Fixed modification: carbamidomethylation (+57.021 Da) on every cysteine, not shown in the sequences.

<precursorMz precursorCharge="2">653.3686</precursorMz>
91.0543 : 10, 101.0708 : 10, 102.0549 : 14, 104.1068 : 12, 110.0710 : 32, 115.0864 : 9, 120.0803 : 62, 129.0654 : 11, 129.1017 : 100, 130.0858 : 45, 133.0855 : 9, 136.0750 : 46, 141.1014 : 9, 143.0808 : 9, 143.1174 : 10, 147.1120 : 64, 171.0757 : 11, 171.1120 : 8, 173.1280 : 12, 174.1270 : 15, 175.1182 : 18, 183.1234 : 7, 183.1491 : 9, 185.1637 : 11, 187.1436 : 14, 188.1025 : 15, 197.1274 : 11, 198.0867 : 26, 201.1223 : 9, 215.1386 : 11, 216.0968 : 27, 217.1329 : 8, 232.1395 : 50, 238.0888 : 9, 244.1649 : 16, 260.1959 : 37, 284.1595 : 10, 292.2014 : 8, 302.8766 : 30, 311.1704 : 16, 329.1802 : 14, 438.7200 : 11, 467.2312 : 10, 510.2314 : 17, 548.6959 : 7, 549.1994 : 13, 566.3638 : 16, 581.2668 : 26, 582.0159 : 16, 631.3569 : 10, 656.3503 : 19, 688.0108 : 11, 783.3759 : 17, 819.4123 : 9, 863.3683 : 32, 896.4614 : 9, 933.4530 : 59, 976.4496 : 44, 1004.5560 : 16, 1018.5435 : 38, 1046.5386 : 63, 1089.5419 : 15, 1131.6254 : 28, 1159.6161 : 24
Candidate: (+26)-RTPFGAYGGLLK (more likely than not)
Observed mass: 1304.723 Da
Ions assigned: 147.1120 is y1 +K, 260.1959 is y2 +L, 183.1234 is b1 +(+26)-R, 656.3503 is b6, 819.4123 is b7 +Y, 438.7200 is b8++ +G, 933.4530 is b9 +G, 467.2312 is b9++, 1046.5386 is b10 +L, 1159.6161 is b11 +L, 129.1017 is y1-H2O, 130.0858 is y1-NH3, 1018.5435 is a10, 1131.6254 is a11, 120.0803 is imm. F, 136.0750 is imm. Y

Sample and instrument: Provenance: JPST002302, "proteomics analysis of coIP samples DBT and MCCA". The sample was taken from Mus musculus. Proteolysis was carried out with trypsin. The instrument was Q Exactive, and the fragmentation method was HCD.